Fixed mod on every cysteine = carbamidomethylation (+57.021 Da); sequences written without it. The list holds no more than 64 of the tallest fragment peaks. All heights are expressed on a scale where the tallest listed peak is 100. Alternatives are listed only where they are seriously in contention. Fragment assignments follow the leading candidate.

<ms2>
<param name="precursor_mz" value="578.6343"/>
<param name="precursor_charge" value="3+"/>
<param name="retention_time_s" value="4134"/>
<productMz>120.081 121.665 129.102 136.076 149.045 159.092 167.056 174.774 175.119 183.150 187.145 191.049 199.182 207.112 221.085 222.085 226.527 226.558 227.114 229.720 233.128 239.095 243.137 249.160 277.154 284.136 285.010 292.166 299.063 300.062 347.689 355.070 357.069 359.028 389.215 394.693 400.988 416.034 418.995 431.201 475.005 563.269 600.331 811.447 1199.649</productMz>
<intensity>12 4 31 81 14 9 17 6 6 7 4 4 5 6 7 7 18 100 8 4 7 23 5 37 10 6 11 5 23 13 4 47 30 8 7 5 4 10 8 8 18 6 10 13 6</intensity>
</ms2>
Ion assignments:
120.081 F immonium
136.076 Y immonium
227.114 y2
249.160 a2
277.154 b2
284.136 y3
389.215 internal-PYK
431.201 y4
600.331 y11++
811.447 y8
1199.649 y11
Assignment: YLEEPYKPLAVFGHA (strong, 90%)
Modified residues: none; Precursor mass error: -0.8 ppm; Explained intensity: 29%; Protein: NADP-dependent oxidoreductase domain-containing protein (FOMPIDRAFT_1026259, S8DNT8); Residues: 332-346; Neutral mass: 1732.881 Da; Residues whose order the peaks leave open: Y1-L2, P5-K7, P8-V11, H14-A15

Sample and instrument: Organism of origin: Fomitopsis pinicola. Digestion enzyme: trypsin. Acquisition was done on Orbitrap Exploris 480.